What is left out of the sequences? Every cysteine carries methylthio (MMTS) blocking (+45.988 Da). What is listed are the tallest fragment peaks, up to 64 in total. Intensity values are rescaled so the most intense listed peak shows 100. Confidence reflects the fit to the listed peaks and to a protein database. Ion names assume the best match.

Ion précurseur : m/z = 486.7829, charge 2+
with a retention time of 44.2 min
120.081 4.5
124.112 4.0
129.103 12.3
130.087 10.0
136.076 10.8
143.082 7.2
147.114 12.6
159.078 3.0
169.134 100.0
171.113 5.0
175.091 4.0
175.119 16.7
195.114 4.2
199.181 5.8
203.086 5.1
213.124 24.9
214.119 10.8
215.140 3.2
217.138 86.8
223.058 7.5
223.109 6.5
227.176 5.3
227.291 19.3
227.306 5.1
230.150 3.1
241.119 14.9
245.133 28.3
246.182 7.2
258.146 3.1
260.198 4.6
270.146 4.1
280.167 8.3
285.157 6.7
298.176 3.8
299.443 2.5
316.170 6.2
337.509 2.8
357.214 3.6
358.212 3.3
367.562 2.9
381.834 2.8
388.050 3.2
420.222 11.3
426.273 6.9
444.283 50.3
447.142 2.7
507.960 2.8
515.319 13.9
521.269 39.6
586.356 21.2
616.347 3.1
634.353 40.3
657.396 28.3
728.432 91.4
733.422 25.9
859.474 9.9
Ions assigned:
147.114	y1
246.182	y2
444.283	y4
515.319	y5
586.356	y6
657.396	y7
728.432	y8
859.474	y9
245.133	b2
316.170	b3
129.103	y1-H2O
130.087	y1-NH3
426.273	y4-H2O
217.138	a2
143.082	internal AA
175.091	internal MA-CO
203.086	internal MA
214.119	internal AAA
270.146	internal APT
280.167	internal PTV-H2O
285.157	internal AAAA
298.176	internal PTV
Matches:
- LMAAAAPTVK	0.99
Modified residues: none | Chemical formula: C43H77N11O12S | Share of listed intensity explained: 52% | Bond coverage: 8 of 9 | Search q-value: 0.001 | Stretches of unproven order: P7-T8

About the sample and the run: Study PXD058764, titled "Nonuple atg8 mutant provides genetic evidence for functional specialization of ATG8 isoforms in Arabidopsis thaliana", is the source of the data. The sample originates from Arabidopsis thaliana. Recorded for this sample: strain: Col-0; material: seedlings, 7-day-old; extract: streptavidin pull-down of biotinylated proteins, on-bead trypsin digest. The proteins were cleaved with trypsin. Fragmentation was carried out by HCD, with Orbitrap Exploris 480 as the instrument.